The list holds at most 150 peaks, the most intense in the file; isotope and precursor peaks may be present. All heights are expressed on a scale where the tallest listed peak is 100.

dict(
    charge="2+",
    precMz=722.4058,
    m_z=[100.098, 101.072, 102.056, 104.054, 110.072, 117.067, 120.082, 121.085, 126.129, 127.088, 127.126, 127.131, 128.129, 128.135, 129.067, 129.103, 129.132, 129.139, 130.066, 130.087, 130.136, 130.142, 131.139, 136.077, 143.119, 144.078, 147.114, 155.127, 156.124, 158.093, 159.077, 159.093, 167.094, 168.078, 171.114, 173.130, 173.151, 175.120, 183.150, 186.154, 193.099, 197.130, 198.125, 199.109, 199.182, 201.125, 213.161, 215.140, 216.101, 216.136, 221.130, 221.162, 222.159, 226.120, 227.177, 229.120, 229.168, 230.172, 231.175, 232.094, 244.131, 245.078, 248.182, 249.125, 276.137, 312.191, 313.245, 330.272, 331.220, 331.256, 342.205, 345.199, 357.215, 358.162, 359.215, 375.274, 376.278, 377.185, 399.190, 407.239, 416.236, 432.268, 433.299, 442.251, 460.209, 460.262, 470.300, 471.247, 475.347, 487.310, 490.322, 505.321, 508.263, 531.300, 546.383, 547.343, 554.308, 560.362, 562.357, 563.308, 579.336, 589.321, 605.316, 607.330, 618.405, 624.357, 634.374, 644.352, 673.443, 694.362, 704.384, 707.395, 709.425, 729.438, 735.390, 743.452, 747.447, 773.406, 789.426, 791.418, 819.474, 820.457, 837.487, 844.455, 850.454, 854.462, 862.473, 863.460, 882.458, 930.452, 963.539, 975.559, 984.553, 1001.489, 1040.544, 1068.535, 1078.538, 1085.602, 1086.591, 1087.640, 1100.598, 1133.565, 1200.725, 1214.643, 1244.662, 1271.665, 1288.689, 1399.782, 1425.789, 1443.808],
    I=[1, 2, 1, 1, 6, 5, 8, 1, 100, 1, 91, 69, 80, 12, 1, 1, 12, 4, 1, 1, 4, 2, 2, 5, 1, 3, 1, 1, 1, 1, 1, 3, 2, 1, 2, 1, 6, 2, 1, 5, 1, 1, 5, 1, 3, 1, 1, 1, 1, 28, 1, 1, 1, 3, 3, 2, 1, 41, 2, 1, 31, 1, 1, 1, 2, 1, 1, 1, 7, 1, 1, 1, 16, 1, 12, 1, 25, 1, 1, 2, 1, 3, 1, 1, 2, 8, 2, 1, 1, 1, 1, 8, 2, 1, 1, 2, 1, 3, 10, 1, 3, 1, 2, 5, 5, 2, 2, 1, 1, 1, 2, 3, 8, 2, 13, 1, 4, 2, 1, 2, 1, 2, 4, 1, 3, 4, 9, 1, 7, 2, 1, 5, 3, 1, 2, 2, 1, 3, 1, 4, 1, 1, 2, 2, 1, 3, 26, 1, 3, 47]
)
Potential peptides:
#1 [TMT6plex]-ETFQFWK[TMT6plex], 99%
Molecular formula: C65[13C]8H104N12[15N]2O16 | Mass error: +0.5 ppm | Intensity explained: 68% | Cleavages seen: 6 of 6 | Protein match: 3-isopropylmalate dehydrogenase (leuB3, Q0K8H0) | Species: Cupriavidus necator | Neutral mass: 1442.797 Da | Cleavage: one end was not made by the enzyme
Assigned peaks: 376.278 y1 +K[TMT6plex], 562.357 y2 +W, 709.425 y3 +F, 837.487 y4 +Q, 984.553 y5 +F, 1085.602 y6 +T, 359.215 b1 +[TMT6plex]-E, 460.262 b2 +T, 607.330 b3 +F, 735.390 b4 +Q, 882.458 b5 +F, 1068.535 b6 +W, 819.474 y4-H2O, 820.457 y4-NH3, 442.251 b2-H2O, 589.321 b3-H2O, 331.220 a1, 432.268 a2, 579.336 a3, 707.395 a4, 854.462 a5, 1040.544 a6, 1443.808 p, 377.185 int. TFQ, 101.072 imm Q, 102.056 imm E, 120.082 imm F, 159.093 imm W, 230.172 cleaved tag, 126.129 reporter, 127.126 reporter, 127.131 reporter, 128.129 reporter, 128.135 reporter, 129.132 reporter, 129.139 reporter, 130.136 reporter, 130.142 reporter, 131.139 reporter, 121.085 imm F M+1, 231.175 cleaved tag M+1

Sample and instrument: In terms of species, the sample is from Cupriavidus necator H16. Conditions of this sample: strain: H16; material: cells. Protease: trypsin. MS instrument: Q Exactive. Fragment peaks have been charge-reduced to 1+ wherever their charge could be determined.